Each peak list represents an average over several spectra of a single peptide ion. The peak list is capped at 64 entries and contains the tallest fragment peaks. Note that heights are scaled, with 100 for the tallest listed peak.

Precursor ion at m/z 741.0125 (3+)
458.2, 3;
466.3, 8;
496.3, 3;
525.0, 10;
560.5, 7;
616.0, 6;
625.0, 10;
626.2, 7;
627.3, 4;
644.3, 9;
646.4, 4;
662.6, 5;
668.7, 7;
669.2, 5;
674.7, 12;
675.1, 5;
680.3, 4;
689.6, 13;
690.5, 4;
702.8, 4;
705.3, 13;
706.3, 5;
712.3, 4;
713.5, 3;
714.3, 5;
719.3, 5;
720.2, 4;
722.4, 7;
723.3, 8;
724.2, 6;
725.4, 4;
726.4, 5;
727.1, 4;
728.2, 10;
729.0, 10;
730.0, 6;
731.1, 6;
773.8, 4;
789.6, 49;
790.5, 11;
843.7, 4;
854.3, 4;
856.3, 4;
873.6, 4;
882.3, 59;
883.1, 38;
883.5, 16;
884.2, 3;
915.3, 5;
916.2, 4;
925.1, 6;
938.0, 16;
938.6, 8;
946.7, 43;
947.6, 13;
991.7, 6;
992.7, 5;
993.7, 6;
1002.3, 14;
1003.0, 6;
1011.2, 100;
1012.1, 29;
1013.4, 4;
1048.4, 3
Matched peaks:
| m/z | ion |
|---|---|
| 466.3 | y4 |
| 854.3 | y7 |
| 1048.4 | y9 |
| 525.0 | y9 2+ |
| 625.0 | y11 2+ |
| 689.6 | y12 2+ |
| 789.6 | y14 2+ |
| 882.3 | y15 2+ |
| 946.7 | y16 2+ |
| 1011.2 | y17 2+ |
| 674.7 | y17 3+ |
| 458.2 | b4 |
| 644.3 | b5 |
| 723.3 | y6-H2O |
Interpretation: SLEQWVTEEAGHLC[+57.0215]DTFAK
Match confidence: 99%
Modifications: carbamidomethylation on C14; Elemental formula: C97H145N25O33S; Backbone bonds with an ion: 9 of 18; Residues whose order the peaks leave open: S1-L2, V6-T7, E9-A10, G11-H12, L13-D15, T16-K19

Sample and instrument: Sampled organism(s): Rattus norvegicus. Fragmentation type: CID. Fragments were measured at unit resolution, so match them within 0.5 m/z.